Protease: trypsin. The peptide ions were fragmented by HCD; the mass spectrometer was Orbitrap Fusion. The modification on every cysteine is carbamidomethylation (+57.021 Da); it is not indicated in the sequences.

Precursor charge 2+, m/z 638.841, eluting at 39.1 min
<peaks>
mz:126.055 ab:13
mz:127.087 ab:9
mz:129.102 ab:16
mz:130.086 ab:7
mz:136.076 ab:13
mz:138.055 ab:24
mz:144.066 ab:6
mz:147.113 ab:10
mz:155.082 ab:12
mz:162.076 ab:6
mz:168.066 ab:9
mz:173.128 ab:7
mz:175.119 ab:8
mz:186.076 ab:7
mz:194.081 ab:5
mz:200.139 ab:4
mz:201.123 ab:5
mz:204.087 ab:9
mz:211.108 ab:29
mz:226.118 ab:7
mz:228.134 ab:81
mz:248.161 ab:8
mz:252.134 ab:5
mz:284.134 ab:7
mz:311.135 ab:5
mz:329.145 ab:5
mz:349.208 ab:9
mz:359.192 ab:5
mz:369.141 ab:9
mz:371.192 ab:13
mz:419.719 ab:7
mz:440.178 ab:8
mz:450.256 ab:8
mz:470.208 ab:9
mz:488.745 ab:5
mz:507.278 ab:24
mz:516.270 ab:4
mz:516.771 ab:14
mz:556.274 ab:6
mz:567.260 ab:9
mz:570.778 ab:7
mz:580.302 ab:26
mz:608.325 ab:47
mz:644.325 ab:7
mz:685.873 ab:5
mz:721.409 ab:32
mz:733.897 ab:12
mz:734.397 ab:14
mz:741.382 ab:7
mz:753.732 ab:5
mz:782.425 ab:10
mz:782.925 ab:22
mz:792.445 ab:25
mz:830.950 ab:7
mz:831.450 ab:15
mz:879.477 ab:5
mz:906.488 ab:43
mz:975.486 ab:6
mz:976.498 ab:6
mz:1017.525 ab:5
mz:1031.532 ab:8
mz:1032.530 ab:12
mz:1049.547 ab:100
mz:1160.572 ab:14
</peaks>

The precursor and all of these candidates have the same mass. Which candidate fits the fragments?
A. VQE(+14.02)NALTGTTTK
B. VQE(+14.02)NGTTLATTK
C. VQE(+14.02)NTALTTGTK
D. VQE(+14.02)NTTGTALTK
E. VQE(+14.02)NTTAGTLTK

A, i.e. VQE(+14.02)NALTGTTTK. The counts of b and y ions that match are 13 for A, 8 for B, 8 for C, 7 for D and 7 for E.

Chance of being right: 90%
Peak assignments:
y(10)+ 1049.547
b(2)+ 228.134
y(6)+ 608.325
y(9)+ 906.488
y(7)+ 721.409
b(2)-NH3+ 211.108
y(11)-H2O++ 580.302
y(8)+ 792.445
y(5)+ 507.278
y(1)-H2O+ 129.102
y(11)-NH3+ 1160.572
b(3)+ 371.192
y(10)-NH3+ 1032.530
y(1)+ 147.113
y(3)+ 349.208
y(4)+ 450.256
y(2)+ 248.161
y(10)-H2O+ 1031.532
y(1)-NH3+ 130.086
b(5)+ 556.274
internal E(+14.02)NA 329.145
internal E(+14.02)NA-H2O 311.135
y(10)-H2O++ 516.270
a(2)+ 200.139